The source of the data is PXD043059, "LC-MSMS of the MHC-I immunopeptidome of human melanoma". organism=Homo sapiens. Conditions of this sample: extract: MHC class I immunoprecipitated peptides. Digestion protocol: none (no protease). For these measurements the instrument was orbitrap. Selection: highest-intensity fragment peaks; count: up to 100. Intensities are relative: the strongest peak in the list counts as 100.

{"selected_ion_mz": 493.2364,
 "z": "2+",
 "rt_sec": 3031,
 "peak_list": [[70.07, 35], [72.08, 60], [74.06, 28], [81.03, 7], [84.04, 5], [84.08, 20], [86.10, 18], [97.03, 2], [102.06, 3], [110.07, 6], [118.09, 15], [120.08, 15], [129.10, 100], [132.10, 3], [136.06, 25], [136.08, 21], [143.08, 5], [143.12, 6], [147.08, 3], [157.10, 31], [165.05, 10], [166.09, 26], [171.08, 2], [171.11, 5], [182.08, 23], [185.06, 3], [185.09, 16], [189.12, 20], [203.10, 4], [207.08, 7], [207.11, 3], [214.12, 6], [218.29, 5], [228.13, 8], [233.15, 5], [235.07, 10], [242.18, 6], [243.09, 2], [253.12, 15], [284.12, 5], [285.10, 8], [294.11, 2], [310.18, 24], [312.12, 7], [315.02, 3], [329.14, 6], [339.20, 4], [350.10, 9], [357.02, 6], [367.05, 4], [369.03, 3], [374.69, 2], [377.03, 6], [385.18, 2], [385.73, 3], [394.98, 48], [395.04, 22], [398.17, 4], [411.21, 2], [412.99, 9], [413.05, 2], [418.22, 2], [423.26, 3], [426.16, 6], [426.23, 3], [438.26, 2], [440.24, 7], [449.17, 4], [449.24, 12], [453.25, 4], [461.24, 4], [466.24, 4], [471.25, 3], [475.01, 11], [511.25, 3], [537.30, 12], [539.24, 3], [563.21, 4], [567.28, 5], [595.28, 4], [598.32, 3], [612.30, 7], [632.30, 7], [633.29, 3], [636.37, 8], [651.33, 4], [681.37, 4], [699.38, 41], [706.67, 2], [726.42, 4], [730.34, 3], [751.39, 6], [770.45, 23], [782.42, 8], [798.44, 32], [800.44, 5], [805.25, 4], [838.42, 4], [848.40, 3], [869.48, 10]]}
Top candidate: M(+15.99)SDVNLKY
Confidence in the match: firm, 99%
Also possible: nothing close
Modified residues: oxidation on M1
Chemical formula: C42H68N10O15S
Calculated mass: 984.4586 Da
Intensity explained: 24%
Bonds covered: 7 of 7
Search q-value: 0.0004
Protein's organism: Homo sapiens
Neutral mass: 984.458 Da
Order not shown by the fragments: none
Fragment ions: imm V 72.08; imm K-NH3 84.08; imm L/I 86.10; imm Y 136.08; b2-CH4SO 171.08; y1 182.08; a2 207.08; b2 235.07; y2 310.18; DVN internal 329.14; b3 350.10; y7-NH3^2 411.21; y3 423.26; b4 449.17; precursor-CH4SO^2 461.24; y4 537.30; b5 563.21; b6-CH4SO 612.30; y5 636.37; y6 751.39; y7 838.42